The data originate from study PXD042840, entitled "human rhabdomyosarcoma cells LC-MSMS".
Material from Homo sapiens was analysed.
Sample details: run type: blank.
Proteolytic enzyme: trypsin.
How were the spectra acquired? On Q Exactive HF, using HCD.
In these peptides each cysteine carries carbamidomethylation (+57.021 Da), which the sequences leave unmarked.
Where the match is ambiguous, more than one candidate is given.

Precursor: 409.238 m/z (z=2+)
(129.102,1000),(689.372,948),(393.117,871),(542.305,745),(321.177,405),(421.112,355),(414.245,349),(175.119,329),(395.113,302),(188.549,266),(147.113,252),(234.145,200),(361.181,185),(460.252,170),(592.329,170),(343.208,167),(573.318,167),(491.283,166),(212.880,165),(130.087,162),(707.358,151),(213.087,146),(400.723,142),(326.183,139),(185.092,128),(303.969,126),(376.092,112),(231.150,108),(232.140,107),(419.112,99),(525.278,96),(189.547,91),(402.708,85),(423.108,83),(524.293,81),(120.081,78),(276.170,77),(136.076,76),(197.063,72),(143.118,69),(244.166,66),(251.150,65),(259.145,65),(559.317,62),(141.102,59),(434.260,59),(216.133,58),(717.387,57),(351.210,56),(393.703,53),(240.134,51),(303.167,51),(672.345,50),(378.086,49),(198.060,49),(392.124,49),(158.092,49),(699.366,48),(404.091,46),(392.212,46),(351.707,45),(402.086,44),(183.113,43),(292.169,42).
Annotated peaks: 175.119 y_1, 343.208 y_3, 414.245 y_4, 542.305 y_5, 689.372 y_6, 276.170 b_2, 158.092 y_1-17, 326.183 y_3-17, 525.278 y_5-17, 672.345 y_6-17, 259.145 b_2-17, 400.723 parent-17^2, 240.134 internal-APA, 120.081 imm(F)
Sequences that fit:
- KFQAPAR, probability 99%
Elemental formula: C37H60N12O9; Backbone bonds with an ion: 5 of 6; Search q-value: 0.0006; From protein: LIM domain and actin-binding protein 1 (LIMA1, Q9UHB6); Observed mass: 816.461 Da